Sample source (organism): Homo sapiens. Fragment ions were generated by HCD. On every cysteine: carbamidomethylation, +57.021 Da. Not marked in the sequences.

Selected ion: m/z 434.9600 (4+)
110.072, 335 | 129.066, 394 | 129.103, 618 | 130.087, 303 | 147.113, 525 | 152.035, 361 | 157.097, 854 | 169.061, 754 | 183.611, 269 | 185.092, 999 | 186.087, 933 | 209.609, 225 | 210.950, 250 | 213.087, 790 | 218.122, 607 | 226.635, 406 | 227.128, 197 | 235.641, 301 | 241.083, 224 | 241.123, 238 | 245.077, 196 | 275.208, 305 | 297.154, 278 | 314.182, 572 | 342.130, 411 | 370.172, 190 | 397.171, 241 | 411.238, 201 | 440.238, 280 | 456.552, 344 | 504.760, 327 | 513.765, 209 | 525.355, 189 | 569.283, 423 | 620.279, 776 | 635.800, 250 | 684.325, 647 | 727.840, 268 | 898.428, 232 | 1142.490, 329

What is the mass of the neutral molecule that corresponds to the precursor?
1735.811 Da, calculated as (m/z − 1.00728) × 4.

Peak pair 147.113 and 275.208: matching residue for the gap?
Measured gap 128.095 versus residue mass 128.095: a match to lysine (K).

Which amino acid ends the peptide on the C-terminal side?
Lysine, K.

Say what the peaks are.
147.113 y1, 275.208 y2, 525.355 y4, 513.765 y8(2+), 635.800 y10(2+), 684.325 y11(2+), 456.552 y11(3+), 727.840 y12(2+), 186.087 b2, 370.172 b4, 129.103 y1-H2O, 130.087 y1-NH3, 440.238 y7-H2O(2+), 504.760 y8-H2O(2+), 569.283 y9-H2O(2+), 169.061 b2-NH3, 342.130 internal PDE, 397.171 internal PSPD, 110.072 immonium H

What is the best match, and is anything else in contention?
GQPSPDEEENEHLKK (0.99)

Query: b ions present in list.
b2 and b4.

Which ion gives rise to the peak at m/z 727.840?
mz=727.840; ion=y12(2+); description=the last 12 residues (SPDEEENEHLKK), charge 2+

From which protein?
Cerebellar degeneration-related protein 2 (CDR2, Q01850), residues 186 to 200.

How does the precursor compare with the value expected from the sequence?
The deviation from the calculated m/z of 434.9576 is +5.5 ppm.